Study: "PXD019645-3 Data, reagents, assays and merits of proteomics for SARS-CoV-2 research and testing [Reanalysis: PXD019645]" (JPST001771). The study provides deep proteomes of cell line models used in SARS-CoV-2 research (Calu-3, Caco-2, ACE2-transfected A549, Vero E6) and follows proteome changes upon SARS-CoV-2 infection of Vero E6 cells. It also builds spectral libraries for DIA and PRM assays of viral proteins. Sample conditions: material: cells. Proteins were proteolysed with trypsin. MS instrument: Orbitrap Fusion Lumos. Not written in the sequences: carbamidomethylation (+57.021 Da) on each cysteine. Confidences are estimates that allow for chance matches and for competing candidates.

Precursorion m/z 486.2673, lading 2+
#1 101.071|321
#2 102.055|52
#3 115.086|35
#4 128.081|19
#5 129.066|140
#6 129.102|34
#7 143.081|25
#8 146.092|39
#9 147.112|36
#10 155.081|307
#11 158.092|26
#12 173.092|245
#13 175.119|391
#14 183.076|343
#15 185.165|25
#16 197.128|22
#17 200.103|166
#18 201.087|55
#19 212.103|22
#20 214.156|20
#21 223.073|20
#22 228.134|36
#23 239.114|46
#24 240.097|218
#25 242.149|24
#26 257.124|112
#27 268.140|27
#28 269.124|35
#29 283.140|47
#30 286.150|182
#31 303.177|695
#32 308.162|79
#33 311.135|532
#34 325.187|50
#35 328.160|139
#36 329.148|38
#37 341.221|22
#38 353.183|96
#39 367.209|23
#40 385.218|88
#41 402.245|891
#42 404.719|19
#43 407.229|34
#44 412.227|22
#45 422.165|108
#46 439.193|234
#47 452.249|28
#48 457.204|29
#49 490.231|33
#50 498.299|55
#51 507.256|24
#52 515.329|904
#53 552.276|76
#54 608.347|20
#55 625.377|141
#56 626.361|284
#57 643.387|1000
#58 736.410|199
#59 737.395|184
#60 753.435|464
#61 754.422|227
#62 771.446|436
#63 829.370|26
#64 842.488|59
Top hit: EAQQLVQR
Certainty: firm, 99%
Competing matches: none found
Modifications: none; Molecular formula: C40H70N14O14; Calculated monoisotopic mass: 970.5196 Da; Mass error: +0.5 ppm; Matched intensity: 74%; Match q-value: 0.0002; Neutral mass: 970.520 Da
Fragment ions: 101.071 immonium Q | 102.055 a1 | 158.092 y1-NH3 | 173.092 a2 | 175.119 y1 | 183.076 b2-H2O | 200.103 internal AQ | 201.087 b2 | 214.156 internal QL-CO | 228.134 internal VQ | 242.149 internal QL | 257.124 internal QQ | 286.150 y2-NH3 | 303.177 y2 | 311.135 b3-H2O | 328.160 internal AQQ | 329.148 b3 | 341.221 internal QLV | 385.218 y3-NH3 | 402.245 y3 | 439.193 b4-H2O | 457.204 b4 | 498.299 y4-NH3 | 515.329 y4 | 552.276 b5-H2O | 626.361 y5-NH3 | 643.387 y5 | 754.422 y6-NH3 | 771.446 y6 | 842.488 y7